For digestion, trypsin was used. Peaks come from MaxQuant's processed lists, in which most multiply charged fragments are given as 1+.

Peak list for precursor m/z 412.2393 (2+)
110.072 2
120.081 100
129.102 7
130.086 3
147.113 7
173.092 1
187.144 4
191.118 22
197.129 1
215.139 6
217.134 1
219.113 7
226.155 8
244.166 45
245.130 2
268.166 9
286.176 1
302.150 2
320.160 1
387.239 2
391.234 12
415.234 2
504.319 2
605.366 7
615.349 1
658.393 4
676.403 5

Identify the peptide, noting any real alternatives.
FATLFPK 0.99

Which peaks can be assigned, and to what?
120.081 [immonium F]; 129.102 [y1-H2O]; 130.086 [y1-NH3]; 147.113 [y1]; 173.092 [AT internal]; 187.144 [TL-CO internal]; 191.118 [a2]; 197.129 [TL-H2O internal]; 215.139 [TL internal]; 217.134 [FP-CO internal]; 219.113 [b2]; 226.155 [y2-H2O]; 244.166 [y2]; 245.130 [FP internal]; 268.166 [ATL-H2O internal]; 286.176 [ATL internal]; 302.150 [b3-H2O]; 320.160 [b3]; 391.234 [y3]; 415.234 [b4-H2O]; 504.319 [y4]; 605.366 [y5]; 658.393 [y6-H2O]; 676.403 [y6]

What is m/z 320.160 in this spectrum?
The signal at m/z 320.160 corresponds to b3, namely the first 3 residues (FAT), charge 1+.

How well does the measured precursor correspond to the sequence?
That is an error of +0.1 ppm, since the calculated m/z is 412.2393.

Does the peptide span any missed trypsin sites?
Zero.

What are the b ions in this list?
b2 and b3.